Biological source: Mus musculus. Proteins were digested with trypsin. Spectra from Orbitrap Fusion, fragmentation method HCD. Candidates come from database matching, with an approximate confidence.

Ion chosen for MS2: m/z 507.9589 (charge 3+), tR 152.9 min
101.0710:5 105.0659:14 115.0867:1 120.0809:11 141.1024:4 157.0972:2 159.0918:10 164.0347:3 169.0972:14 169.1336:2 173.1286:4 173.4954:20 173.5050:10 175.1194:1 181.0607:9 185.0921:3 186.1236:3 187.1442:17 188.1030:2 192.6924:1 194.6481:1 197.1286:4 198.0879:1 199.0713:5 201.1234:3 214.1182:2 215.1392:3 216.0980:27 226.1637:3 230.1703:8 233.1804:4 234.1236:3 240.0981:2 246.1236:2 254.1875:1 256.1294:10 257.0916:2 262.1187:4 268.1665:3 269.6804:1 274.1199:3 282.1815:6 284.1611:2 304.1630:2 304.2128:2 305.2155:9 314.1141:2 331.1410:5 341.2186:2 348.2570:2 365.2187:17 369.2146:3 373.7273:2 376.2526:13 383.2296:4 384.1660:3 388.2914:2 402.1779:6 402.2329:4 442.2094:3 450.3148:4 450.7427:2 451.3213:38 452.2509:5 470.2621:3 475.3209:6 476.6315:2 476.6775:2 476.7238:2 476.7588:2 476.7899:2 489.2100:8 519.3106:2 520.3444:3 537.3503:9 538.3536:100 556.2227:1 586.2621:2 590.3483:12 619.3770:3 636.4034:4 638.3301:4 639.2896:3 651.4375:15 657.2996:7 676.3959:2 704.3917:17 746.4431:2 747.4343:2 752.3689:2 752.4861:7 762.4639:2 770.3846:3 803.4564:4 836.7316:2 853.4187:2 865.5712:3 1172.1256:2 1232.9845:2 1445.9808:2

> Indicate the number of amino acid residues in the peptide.
A total of 11 residues.

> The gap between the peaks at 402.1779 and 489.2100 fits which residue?
The gap is 87.0321, which matches serine (S), residue mass 87.0320.

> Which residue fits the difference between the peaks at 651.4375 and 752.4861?
A residue mass of 101.0477, that of threonine (T), matches the observed gap of 101.0486.

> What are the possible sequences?
SQWSPALTISK(tmtpro)
P(correct): 0.99

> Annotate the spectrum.
imm Q 101.0710; int. PA-CO 141.1024; int. SP-CO 157.0972; imm W 159.0918; int. PA 169.0972; int. IS-CO 173.1286; int. SP 185.0921; int. LT-CO 187.1442; a2 188.1030; int. LT-H2O 197.1286; b2-H2O 198.0879; b2-NH3 199.0713; int. IS 201.1234; int. LT 215.1392; b2 216.0980; y1^2+ 226.1637; int. WS-CO 246.1236; int. SPA 256.1294; y2^2+ 269.6804; int. WS 274.1199; int. PAL 282.1815; tag ion 305.2155; int. SPAL 369.2146; int. PALT 383.2296; b3-H2O 384.1660; b3 402.1779; int. WSPA 442.2094; y1 451.3213; b4 489.2100; y2-H2O 520.3444; y2 538.3536; b5 586.2621; b6-H2O 639.2896; y3 651.4375; b6 657.2996; b7-H2O 752.3689; y4 752.4861; b7 770.3846; b8-H2O 853.4187; y5 865.5712

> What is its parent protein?
Ubiquitin-conjugating enzyme E2 D2 (Ube2d2, P62838), residues 91 to 101 (not unique: other genes encoding it, 2).

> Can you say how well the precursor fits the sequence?
Error in ppm: +1.7 (calculated m/z 507.9581).

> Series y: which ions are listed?
y1, y2, y3, y4 and y5.

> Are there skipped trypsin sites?
Zero missed sites.